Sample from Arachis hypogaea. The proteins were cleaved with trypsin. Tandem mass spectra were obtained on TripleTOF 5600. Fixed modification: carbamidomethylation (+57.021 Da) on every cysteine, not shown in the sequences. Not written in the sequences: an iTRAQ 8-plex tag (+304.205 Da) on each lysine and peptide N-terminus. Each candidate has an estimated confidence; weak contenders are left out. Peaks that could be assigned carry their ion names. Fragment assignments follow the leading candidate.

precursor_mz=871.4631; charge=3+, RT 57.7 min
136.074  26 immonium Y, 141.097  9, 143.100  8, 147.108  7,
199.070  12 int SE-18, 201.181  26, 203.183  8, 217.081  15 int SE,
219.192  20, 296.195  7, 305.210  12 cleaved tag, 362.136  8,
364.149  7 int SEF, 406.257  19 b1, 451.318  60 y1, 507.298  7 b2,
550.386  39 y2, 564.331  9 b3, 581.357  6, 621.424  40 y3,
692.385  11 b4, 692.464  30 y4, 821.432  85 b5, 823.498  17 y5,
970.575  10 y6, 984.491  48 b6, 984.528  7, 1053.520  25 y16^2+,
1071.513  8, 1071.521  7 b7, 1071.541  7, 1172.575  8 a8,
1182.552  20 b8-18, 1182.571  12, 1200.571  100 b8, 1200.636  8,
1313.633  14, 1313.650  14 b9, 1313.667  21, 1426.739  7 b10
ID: TTGQEYSELLSEFMAAVK
Certainty: 99%
Chemical formula: C102[13C]14H186N26[15N]2O37S
Calculated monoisotopic mass: 2611.3665 Da
Precursor error: +0.4 ppm
Bond coverage: 16 of 17
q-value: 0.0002
Protein: Malic enzyme (Ahy_B05g074743, A0A444YZP5)
Position in protein: 201-218
Taxon: Arachis hypogaea
Order not fixed by the main ion series: S11-E12